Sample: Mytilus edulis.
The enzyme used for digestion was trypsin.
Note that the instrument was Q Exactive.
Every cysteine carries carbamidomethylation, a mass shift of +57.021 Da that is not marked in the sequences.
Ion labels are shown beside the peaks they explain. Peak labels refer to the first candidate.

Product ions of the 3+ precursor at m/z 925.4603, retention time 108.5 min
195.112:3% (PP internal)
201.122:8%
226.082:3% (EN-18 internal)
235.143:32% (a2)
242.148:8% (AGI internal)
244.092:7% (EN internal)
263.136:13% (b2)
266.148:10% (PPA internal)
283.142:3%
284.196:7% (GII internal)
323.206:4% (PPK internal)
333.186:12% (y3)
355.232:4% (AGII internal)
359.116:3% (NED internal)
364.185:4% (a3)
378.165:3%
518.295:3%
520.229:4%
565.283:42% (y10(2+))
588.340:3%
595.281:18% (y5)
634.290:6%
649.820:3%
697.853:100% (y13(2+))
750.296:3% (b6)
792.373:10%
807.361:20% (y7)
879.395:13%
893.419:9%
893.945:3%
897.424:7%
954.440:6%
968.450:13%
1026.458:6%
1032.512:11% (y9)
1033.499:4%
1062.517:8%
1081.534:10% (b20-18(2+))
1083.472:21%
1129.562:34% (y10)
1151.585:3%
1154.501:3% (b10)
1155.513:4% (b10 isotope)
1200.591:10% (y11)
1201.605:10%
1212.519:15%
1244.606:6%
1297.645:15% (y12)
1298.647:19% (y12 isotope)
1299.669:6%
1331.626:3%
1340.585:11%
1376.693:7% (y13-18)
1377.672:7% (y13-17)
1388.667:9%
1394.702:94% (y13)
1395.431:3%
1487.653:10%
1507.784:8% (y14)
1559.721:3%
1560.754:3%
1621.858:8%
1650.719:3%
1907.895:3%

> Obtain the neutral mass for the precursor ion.
The m/z less the proton mass (1.00728), all multiplied by 3, is 2773.359 Da.

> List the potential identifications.
1) YVENEDYAGIIIPPAPPKPDFDASR (confident)

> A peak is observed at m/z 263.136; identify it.
mz=263.136; ion=b2; description=the first 2 residues (YV), charge 1+

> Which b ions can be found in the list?
b2, b6 and b10.

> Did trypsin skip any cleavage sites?
The peptide contains none.

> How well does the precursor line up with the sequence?
m/z calculated: 925.4606. Resulting error: -0.3 ppm.